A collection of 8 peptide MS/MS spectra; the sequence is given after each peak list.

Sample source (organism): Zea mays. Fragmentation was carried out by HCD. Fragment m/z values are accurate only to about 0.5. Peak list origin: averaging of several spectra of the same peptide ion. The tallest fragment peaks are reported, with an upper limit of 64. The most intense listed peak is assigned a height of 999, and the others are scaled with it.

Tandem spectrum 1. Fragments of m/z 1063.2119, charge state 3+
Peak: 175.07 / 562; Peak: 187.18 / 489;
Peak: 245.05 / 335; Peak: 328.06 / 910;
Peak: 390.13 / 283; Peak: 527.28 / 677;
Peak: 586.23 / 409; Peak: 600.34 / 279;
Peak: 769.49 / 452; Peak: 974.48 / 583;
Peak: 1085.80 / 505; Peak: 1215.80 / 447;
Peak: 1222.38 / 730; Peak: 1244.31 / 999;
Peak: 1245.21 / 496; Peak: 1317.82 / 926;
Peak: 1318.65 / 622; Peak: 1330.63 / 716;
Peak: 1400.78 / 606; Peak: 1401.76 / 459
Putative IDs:
#1 IPETLFGIFFEEINHAGAGGIWAELVSNR	0.90
PTMs: none; Chemical formula: C148H219N37O42; Calculated monoisotopic mass: 3186.6138 Da
What each peak is:
Peak: 175.07 / 562 (y1); Peak: 187.18 / 489 (?);
Peak: 245.05 / 335 (?); Peak: 328.06 / 910 (?);
Peak: 390.13 / 283 (?); Peak: 527.28 / 677 (?);
Peak: 586.23 / 409 (?); Peak: 600.34 / 279 (?);
Peak: 769.49 / 452 (y15++); Peak: 974.48 / 583 (y8);
Peak: 1085.80 / 505 (y20++); Peak: 1215.80 / 447 (y22++);
Peak: 1222.38 / 730 (?); Peak: 1244.31 / 999 (y23++);
Peak: 1245.21 / 496 (?); Peak: 1317.82 / 926 (y24++);
Peak: 1318.65 / 622 (?); Peak: 1330.63 / 716 (?);
Peak: 1400.78 / 606 (y14); Peak: 1401.76 / 459 (y14 isotope)

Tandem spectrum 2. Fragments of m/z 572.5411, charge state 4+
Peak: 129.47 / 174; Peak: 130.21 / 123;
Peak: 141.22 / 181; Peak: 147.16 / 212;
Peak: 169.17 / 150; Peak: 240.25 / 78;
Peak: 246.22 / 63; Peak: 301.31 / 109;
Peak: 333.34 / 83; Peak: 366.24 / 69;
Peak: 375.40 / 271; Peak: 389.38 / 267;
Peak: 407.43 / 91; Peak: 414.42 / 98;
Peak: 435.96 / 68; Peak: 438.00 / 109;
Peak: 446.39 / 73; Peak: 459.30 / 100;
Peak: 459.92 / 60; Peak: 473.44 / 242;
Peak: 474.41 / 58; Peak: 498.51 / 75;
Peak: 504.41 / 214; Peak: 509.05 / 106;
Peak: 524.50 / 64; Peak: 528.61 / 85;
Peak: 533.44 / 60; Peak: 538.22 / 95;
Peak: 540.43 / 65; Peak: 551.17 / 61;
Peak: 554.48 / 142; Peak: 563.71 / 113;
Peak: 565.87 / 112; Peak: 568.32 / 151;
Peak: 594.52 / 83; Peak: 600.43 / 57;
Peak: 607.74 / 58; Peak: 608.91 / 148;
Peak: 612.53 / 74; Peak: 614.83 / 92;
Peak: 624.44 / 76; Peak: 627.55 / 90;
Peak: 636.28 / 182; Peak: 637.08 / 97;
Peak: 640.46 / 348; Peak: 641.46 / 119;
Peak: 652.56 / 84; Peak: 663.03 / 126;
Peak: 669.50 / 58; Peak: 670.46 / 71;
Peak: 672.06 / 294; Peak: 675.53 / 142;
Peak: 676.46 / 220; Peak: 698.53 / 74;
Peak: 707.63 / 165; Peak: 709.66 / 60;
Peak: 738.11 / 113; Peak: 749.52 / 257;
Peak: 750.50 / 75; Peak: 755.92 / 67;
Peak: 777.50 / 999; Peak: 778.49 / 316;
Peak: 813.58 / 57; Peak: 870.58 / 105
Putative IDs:
#1 GSLRPEHPAAGGGTEGHTELSVK	0.99
PTMs: none; Chemical formula: C96H155N31O34; Calculated monoisotopic mass: 2286.1353 Da
What each peak is:
Peak: 129.47 / 174 (?); Peak: 130.21 / 123 (?);
Peak: 141.22 / 181 (?); Peak: 147.16 / 212 (y1);
Peak: 169.17 / 150 (?); Peak: 240.25 / 78 (b3-H2O);
Peak: 246.22 / 63 (y2); Peak: 301.31 / 109 (?);
Peak: 333.34 / 83 (y3); Peak: 366.24 / 69 (?);
Peak: 375.40 / 271 (?); Peak: 389.38 / 267 (b7++);
Peak: 407.43 / 91 (y7++); Peak: 414.42 / 98 (b4);
Peak: 435.96 / 68 (y8++); Peak: 438.00 / 109 (b8++);
Peak: 446.39 / 73 (y4); Peak: 459.30 / 100 (?);
Peak: 459.92 / 60 (?); Peak: 473.44 / 242 (b9++ or b15+++);
Peak: 474.41 / 58 (?); Peak: 498.51 / 75 (?);
Peak: 504.41 / 214 (?); Peak: 509.05 / 106 (b10++);
Peak: 524.50 / 64 (?); Peak: 528.61 / 85 (?);
Peak: 533.44 / 60 (?); Peak: 538.22 / 95 (b17+++);
Peak: 540.43 / 65 (?); Peak: 551.17 / 61 (?);
Peak: 554.48 / 142 (?); Peak: 563.71 / 113 (?);
Peak: 565.87 / 112 (b12++); Peak: 568.32 / 151 (prec-H2O++++);
Peak: 594.52 / 83 (b13++); Peak: 600.43 / 57 (?);
Peak: 607.74 / 58 (y12++); Peak: 608.91 / 148 (?);
Peak: 612.53 / 74 (?); Peak: 614.83 / 92 (?);
Peak: 624.44 / 76 (?); Peak: 627.55 / 90 (?);
Peak: 636.28 / 182 (?); Peak: 637.08 / 97 (?);
Peak: 640.46 / 348 (b6); Peak: 641.46 / 119 (b6 isotope);
Peak: 652.56 / 84 (b20+++); Peak: 663.03 / 126 (?);
Peak: 669.50 / 58 (?); Peak: 670.46 / 71 (?);
Peak: 672.06 / 294 (y14++); Peak: 675.53 / 142 (?);
Peak: 676.46 / 220 (y6); Peak: 698.53 / 74 (y15-H2O++);
Peak: 707.63 / 165 (y15++); Peak: 709.66 / 60 (?);
Peak: 738.11 / 113 (b16++); Peak: 749.52 / 257 (a7);
Peak: 750.50 / 75 (?); Peak: 755.92 / 67 (y16++);
Peak: 777.50 / 999 (b7); Peak: 778.49 / 316 (b7 isotope);
Peak: 813.58 / 57 (y7); Peak: 870.58 / 105 (y8)

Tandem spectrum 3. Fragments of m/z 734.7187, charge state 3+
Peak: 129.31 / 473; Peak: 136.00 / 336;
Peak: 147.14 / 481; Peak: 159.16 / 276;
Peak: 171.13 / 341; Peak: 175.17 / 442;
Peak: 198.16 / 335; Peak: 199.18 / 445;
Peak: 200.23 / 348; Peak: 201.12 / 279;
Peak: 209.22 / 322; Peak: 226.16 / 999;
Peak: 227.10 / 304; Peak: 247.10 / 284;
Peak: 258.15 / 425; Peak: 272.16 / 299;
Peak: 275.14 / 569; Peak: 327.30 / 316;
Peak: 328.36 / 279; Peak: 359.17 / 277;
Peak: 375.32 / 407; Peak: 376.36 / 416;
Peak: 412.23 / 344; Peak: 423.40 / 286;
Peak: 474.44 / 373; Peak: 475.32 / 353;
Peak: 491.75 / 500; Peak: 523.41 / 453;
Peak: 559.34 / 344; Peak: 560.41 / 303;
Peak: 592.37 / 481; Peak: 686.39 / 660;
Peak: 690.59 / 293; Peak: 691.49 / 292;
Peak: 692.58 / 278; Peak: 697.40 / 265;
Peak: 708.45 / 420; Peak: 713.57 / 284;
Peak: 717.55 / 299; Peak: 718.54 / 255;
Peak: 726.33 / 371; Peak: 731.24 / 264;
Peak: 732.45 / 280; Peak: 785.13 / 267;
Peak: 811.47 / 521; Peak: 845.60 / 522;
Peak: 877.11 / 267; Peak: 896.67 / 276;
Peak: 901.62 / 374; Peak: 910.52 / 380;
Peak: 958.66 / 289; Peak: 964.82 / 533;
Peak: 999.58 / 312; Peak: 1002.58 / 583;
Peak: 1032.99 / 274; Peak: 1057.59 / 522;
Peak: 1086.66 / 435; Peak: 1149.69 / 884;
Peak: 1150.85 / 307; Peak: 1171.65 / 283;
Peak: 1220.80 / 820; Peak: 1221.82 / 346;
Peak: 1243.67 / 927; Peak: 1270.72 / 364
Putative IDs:
#1 HHATVSVIHAFTTNPEAITR	0.99
PTMs: none; Chemical formula: C97H152N30O29; Calculated monoisotopic mass: 2201.1341 Da
What each peak is:
Peak: 129.31 / 473 (?); Peak: 136.00 / 336 (?);
Peak: 147.14 / 481 (?); Peak: 159.16 / 276 (?);
Peak: 171.13 / 341 (?); Peak: 175.17 / 442 (y1);
Peak: 198.16 / 335 (?); Peak: 199.18 / 445 (?);
Peak: 200.23 / 348 (?); Peak: 201.12 / 279 (?);
Peak: 209.22 / 322 (?); Peak: 226.16 / 999 (?);
Peak: 227.10 / 304 (?); Peak: 247.10 / 284 (a2);
Peak: 258.15 / 425 (?); Peak: 272.16 / 299 (?);
Peak: 275.14 / 569 (b2); Peak: 327.30 / 316 (?);
Peak: 328.36 / 279 (?); Peak: 359.17 / 277 (?);
Peak: 375.32 / 407 (?); Peak: 376.36 / 416 (?);
Peak: 412.23 / 344 (?); Peak: 423.40 / 286 (b8++);
Peak: 474.44 / 373 (?); Peak: 475.32 / 353 (?);
Peak: 491.75 / 500 (?); Peak: 523.41 / 453 (?);
Peak: 559.34 / 344 (?); Peak: 560.41 / 303 (?);
Peak: 592.37 / 481 (?); Peak: 686.39 / 660 (y6);
Peak: 690.59 / 293 (?); Peak: 691.49 / 292 (?);
Peak: 692.58 / 278 (?); Peak: 697.40 / 265 (?);
Peak: 708.45 / 420 (?); Peak: 713.57 / 284 (?);
Peak: 717.55 / 299 (?); Peak: 718.54 / 255 (?);
Peak: 726.33 / 371 (?); Peak: 731.24 / 264 (?);
Peak: 732.45 / 280 (b7); Peak: 785.13 / 267 (?);
Peak: 811.47 / 521 (?); Peak: 845.60 / 522 (b8);
Peak: 877.11 / 267 (?); Peak: 896.67 / 276 (?);
Peak: 901.62 / 374 (y8); Peak: 910.52 / 380 (?);
Peak: 958.66 / 289 (?); Peak: 964.82 / 533 (y18++);
Peak: 999.58 / 312 (?); Peak: 1002.58 / 583 (y9);
Peak: 1032.99 / 274 (y19++); Peak: 1057.59 / 522 (?);
Peak: 1086.66 / 435 (?); Peak: 1149.69 / 884 (y10);
Peak: 1150.85 / 307 (y10 isotope); Peak: 1171.65 / 283 (?);
Peak: 1220.80 / 820 (y11); Peak: 1221.82 / 346 (y11 isotope);
Peak: 1243.67 / 927 (?); Peak: 1270.72 / 364 (?)

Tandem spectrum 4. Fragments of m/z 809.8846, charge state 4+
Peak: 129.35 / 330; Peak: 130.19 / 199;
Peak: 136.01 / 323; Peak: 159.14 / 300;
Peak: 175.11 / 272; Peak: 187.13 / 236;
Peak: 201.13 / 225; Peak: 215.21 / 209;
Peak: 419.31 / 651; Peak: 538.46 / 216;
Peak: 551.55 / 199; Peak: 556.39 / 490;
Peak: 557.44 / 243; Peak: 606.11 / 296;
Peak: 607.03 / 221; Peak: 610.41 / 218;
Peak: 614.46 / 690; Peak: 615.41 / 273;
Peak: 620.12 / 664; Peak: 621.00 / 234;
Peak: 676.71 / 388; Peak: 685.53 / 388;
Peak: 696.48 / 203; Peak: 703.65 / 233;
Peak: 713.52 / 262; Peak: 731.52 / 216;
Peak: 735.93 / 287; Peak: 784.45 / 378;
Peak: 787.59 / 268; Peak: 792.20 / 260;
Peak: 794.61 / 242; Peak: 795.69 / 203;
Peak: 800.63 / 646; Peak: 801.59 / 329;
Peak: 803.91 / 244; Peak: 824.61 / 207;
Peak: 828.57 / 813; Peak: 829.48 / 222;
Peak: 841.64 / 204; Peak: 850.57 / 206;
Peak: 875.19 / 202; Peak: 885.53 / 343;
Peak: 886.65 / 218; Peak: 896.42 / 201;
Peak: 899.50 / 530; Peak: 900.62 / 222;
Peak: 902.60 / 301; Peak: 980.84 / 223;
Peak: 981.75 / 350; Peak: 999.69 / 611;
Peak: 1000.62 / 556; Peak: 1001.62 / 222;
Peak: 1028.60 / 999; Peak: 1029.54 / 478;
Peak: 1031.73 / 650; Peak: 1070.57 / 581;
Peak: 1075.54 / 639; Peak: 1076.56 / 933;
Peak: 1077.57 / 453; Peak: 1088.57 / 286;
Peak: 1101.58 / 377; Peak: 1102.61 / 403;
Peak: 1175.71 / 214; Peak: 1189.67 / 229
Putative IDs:
#1 IRGTADVDAEFTDM[Oxidation]VEASELANTVEHPFR	0.99
PTMs: oxidation on M14; Chemical formula: C138H214N38O50S; Calculated monoisotopic mass: 3235.5092 Da
What each peak is:
Peak: 129.35 / 330 (?); Peak: 130.19 / 199 (?);
Peak: 136.01 / 323 (b2++); Peak: 159.14 / 300 (?);
Peak: 175.11 / 272 (y1); Peak: 187.13 / 236 (?);
Peak: 201.13 / 225 (?); Peak: 215.21 / 209 (?);
Peak: 419.31 / 651 (y3); Peak: 538.46 / 216 (y4-H2O);
Peak: 551.55 / 199 (?); Peak: 556.39 / 490 (y4);
Peak: 557.44 / 243 (y4 isotope); Peak: 606.11 / 296 (?);
Peak: 607.03 / 221 (?); Peak: 610.41 / 218 (?);
Peak: 614.46 / 690 (b6); Peak: 615.41 / 273 (b6 isotope);
Peak: 620.12 / 664 (?); Peak: 621.00 / 234 (?);
Peak: 676.71 / 388 (?); Peak: 685.53 / 388 (y5);
Peak: 696.48 / 203 (b7-NH3 or b13++); Peak: 703.65 / 233 (?);
Peak: 713.52 / 262 (b7); Peak: 731.52 / 216 (?);
Peak: 735.93 / 287 (y13++); Peak: 784.45 / 378 (y6);
Peak: 787.59 / 268 (?); Peak: 792.20 / 260 (?);
Peak: 794.61 / 242 (?); Peak: 795.69 / 203 (?);
Peak: 800.63 / 646 (y14++); Peak: 801.59 / 329 (?);
Peak: 803.91 / 244 (y21+++); Peak: 824.61 / 207 (?);
Peak: 828.57 / 813 (b8); Peak: 829.48 / 222 (b8 isotope);
Peak: 841.64 / 204 (?); Peak: 850.57 / 206 (?);
Peak: 875.19 / 202 (b16-H2O++ or y23+++); Peak: 885.53 / 343 (y7);
Peak: 886.65 / 218 (y7 isotope); Peak: 896.42 / 201 (?);
Peak: 899.50 / 530 (b9); Peak: 900.62 / 222 (b9 isotope);
Peak: 902.60 / 301 (?); Peak: 980.84 / 223 (?);
Peak: 981.75 / 350 (?); Peak: 999.69 / 611 (y8);
Peak: 1000.62 / 556 (?); Peak: 1001.62 / 222 (?);
Peak: 1028.60 / 999 (b10); Peak: 1029.54 / 478 (b10 isotope);
Peak: 1031.73 / 650 (y18++); Peak: 1070.57 / 581 (y9);
Peak: 1075.54 / 639 (?); Peak: 1076.56 / 933 (?);
Peak: 1077.57 / 453 (?); Peak: 1088.57 / 286 (?);
Peak: 1101.58 / 377 (?); Peak: 1102.61 / 403 (?);
Peak: 1175.71 / 214 (b11); Peak: 1189.67 / 229 (?)

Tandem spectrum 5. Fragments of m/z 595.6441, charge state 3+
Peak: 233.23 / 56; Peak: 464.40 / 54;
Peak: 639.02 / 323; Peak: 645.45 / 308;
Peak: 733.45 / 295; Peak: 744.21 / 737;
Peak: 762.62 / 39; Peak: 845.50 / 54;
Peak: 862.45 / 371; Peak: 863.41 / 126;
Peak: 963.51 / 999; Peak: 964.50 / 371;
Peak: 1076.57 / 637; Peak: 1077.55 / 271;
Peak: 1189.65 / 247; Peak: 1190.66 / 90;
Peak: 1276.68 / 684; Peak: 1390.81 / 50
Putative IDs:
#1 GGLAPISLLTEEEYHR	0.90
PTMs: none; Chemical formula: C79H125N21O26; Calculated monoisotopic mass: 1783.9105 Da
What each peak is:
Peak: 233.23 / 56 (?); Peak: 464.40 / 54 (y11+++);
Peak: 639.02 / 323 (y10++); Peak: 645.45 / 308 (?);
Peak: 733.45 / 295 (y5); Peak: 744.21 / 737 (y12++);
Peak: 762.62 / 39 (?); Peak: 845.50 / 54 (y6-NH3);
Peak: 862.45 / 371 (y6); Peak: 863.41 / 126 (y6 isotope);
Peak: 963.51 / 999 (y7); Peak: 964.50 / 371 (y7 isotope);
Peak: 1076.57 / 637 (y8); Peak: 1077.55 / 271 (y8 isotope);
Peak: 1189.65 / 247 (y9); Peak: 1190.66 / 90 (y9 isotope);
Peak: 1276.68 / 684 (y10); Peak: 1390.81 / 50 (?)

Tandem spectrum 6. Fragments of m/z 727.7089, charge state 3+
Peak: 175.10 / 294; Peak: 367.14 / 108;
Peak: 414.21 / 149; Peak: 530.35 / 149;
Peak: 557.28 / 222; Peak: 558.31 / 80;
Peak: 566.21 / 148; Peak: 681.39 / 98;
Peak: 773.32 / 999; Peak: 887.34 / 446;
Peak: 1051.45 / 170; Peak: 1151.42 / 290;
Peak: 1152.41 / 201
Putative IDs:
#1 HPC[Carbamidomethyl]KPLLIATYNPEEGSVR	0.90
PTMs: carbamidomethylation on C3; Chemical formula: C96H153N27O29S; Calculated monoisotopic mass: 2180.1048 Da
What each peak is:
Peak: 175.10 / 294 (y1); Peak: 367.14 / 108 (a3 or b6++);
Peak: 414.21 / 149 (?); Peak: 530.35 / 149 (y5-NH3);
Peak: 557.28 / 222 (b10-H2O++); Peak: 558.31 / 80 (?);
Peak: 566.21 / 148 (b10++); Peak: 681.39 / 98 (?);
Peak: 773.32 / 999 (y7); Peak: 887.34 / 446 (y8);
Peak: 1051.45 / 170 (?); Peak: 1151.42 / 290 (y10);
Peak: 1152.41 / 201 (y10 isotope)

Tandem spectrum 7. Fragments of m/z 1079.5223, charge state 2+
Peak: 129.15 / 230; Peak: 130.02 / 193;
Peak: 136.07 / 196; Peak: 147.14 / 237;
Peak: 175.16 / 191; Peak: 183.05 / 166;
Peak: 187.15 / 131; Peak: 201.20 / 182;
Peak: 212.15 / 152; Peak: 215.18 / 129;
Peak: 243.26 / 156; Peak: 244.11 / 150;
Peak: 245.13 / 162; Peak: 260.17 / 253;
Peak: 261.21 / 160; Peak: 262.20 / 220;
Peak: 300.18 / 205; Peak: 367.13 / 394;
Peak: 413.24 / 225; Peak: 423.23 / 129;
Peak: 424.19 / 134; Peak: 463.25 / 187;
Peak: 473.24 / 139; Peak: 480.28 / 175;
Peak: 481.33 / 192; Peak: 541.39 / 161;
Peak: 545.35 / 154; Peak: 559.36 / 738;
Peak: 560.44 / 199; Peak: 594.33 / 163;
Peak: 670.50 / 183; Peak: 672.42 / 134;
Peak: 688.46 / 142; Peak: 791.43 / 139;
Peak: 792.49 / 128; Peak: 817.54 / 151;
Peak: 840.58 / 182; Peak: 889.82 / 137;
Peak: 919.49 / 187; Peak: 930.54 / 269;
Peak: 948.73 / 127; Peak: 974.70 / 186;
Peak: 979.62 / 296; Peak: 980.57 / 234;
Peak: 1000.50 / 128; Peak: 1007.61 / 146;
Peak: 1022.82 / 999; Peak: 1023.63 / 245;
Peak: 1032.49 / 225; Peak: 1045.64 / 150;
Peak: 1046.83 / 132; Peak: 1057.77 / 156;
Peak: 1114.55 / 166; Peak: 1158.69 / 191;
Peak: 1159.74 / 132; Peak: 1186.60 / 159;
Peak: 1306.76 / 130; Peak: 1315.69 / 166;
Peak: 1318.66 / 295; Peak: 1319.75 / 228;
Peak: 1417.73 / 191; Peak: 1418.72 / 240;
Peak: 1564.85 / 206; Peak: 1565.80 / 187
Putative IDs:
#1 GGPPGDLFVC[Carbamidomethyl]LDIEEPSDIK	0.99
PTMs: carbamidomethylation on C10; Chemical formula: C95H148N22O33S; Calculated monoisotopic mass: 2157.0300 Da
What each peak is:
Peak: 129.15 / 230 (y1-H2O); Peak: 130.02 / 193 (?);
Peak: 136.07 / 196 (?); Peak: 147.14 / 237 (y1);
Peak: 175.16 / 191 (?); Peak: 183.05 / 166 (?);
Peak: 187.15 / 131 (?); Peak: 201.20 / 182 (?);
Peak: 212.15 / 152 (b3); Peak: 215.18 / 129 (?);
Peak: 243.26 / 156 (y2-NH3); Peak: 244.11 / 150 (?);
Peak: 245.13 / 162 (?); Peak: 260.17 / 253 (y2);
Peak: 261.21 / 160 (?); Peak: 262.20 / 220 (?);
Peak: 300.18 / 205 (?); Peak: 367.13 / 394 (?);
Peak: 413.24 / 225 (?); Peak: 423.23 / 129 (?);
Peak: 424.19 / 134 (?); Peak: 463.25 / 187 (b6-H2O);
Peak: 473.24 / 139 (?); Peak: 480.28 / 175 (?);
Peak: 481.33 / 192 (b6); Peak: 541.39 / 161 (y5-H2O);
Peak: 545.35 / 154 (?); Peak: 559.36 / 738 (y5);
Peak: 560.44 / 199 (y5 isotope); Peak: 594.33 / 163 (b7);
Peak: 670.50 / 183 (?); Peak: 672.42 / 134 (?);
Peak: 688.46 / 142 (y6); Peak: 791.43 / 139 (?);
Peak: 792.49 / 128 (?); Peak: 817.54 / 151 (y7);
Peak: 840.58 / 182 (b9); Peak: 889.82 / 137 (?);
Peak: 919.49 / 187 (?); Peak: 930.54 / 269 (y8);
Peak: 948.73 / 127 (?); Peak: 974.70 / 186 (?);
Peak: 979.62 / 296 (?); Peak: 980.57 / 234 (?);
Peak: 1000.50 / 128 (b10); Peak: 1007.61 / 146 (?);
Peak: 1022.82 / 999 (y18++); Peak: 1023.63 / 245 (?);
Peak: 1032.49 / 225 (?); Peak: 1045.64 / 150 (y9);
Peak: 1046.83 / 132 (?); Peak: 1057.77 / 156 (?);
Peak: 1114.55 / 166 (?); Peak: 1158.69 / 191 (y10);
Peak: 1159.74 / 132 (y10 isotope); Peak: 1186.60 / 159 (?);
Peak: 1306.76 / 130 (?); Peak: 1315.69 / 166 (?);
Peak: 1318.66 / 295 (y11); Peak: 1319.75 / 228 (y11 isotope);
Peak: 1417.73 / 191 (y12); Peak: 1418.72 / 240 (?);
Peak: 1564.85 / 206 (y13); Peak: 1565.80 / 187 (y13 isotope)

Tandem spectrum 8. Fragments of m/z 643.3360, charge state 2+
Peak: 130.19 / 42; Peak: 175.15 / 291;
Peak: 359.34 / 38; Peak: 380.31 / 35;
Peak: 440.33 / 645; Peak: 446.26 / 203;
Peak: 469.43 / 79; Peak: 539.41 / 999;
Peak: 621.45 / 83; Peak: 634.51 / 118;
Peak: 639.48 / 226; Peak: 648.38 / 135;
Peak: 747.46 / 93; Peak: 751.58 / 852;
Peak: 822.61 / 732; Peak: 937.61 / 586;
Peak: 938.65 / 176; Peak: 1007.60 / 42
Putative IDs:
#1 GGFSDALVVHQR	0.99
PTMs: none; Chemical formula: C56H88N18O17; Calculated monoisotopic mass: 1284.6575 Da
What each peak is:
Peak: 130.19 / 42 (?); Peak: 175.15 / 291 (y1);
Peak: 359.34 / 38 (?); Peak: 380.31 / 35 (?);
Peak: 440.33 / 645 (y3); Peak: 446.26 / 203 (b5-H2O);
Peak: 469.43 / 79 (y8++); Peak: 539.41 / 999 (y4);
Peak: 621.45 / 83 (y5-NH3); Peak: 634.51 / 118 (prec-H2O++);
Peak: 639.48 / 226 (?); Peak: 648.38 / 135 (b7);
Peak: 747.46 / 93 (b8); Peak: 751.58 / 852 (y6);
Peak: 822.61 / 732 (y7); Peak: 937.61 / 586 (y8);
Peak: 938.65 / 176 (y8 isotope); Peak: 1007.60 / 42 (y9-NH3)